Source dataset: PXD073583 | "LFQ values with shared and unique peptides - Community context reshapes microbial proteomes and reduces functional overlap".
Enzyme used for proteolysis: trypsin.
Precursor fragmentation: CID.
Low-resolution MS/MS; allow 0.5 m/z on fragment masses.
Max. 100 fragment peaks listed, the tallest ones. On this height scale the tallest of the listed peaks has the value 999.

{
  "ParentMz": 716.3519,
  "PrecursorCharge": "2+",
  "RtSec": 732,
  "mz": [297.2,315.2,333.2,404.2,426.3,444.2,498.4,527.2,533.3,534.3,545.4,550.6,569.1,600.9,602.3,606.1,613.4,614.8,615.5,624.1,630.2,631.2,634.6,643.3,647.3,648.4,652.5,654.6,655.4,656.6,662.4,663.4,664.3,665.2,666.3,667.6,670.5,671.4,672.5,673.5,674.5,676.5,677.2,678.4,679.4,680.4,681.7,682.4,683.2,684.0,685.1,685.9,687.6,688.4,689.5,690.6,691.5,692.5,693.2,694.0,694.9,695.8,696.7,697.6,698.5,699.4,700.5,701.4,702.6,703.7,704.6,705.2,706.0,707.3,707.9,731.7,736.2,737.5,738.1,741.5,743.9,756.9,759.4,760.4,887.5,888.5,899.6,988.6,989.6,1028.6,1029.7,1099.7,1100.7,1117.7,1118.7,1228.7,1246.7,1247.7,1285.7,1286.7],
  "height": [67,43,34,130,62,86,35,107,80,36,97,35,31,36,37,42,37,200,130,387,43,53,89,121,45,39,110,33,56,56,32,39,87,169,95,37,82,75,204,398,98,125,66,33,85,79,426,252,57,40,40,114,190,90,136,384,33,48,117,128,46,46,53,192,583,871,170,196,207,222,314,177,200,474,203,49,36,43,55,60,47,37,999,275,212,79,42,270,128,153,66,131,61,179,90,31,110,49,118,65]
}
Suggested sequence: GKEETKPEEAGEK (almost certain, 99%)
Chemical formula: C59H98N16O25 | Calculated monoisotopic mass: 1430.6889 Da | Precursor error: +0.2 ppm | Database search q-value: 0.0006 | From protein: Phosphoglycerate kinase (pgk, A0A1M6EF15) | Residues whose order the peaks leave open: G1-K2, G11-E12
Fragment matches:
333.2  y3
404.2  y4
533.3  y5
662.4  y6
759.4  y7
887.5  y8
988.6  y9
1117.7  y10
1246.7  y11
624.1  y11++
444.2  b4
545.4  b5
673.5  b6
899.6  b8
1028.6  b9
1099.7  b10
1285.7  b12
741.5  y7-H2O
1228.7  y11-H2O
297.2  b3-H2O
426.3  b4-H2O
527.2  b5-H2O
655.4  b6-H2O
707.3  precursor-H2O++
534.3  y5 isotope
674.5  b6 isotope
760.4  y7 isotope
888.5  y8 isotope
989.6  y9 isotope
1029.7  b9 isotope
1118.7  y10 isotope
1247.7  y11 isotope
1286.7  b12 isotope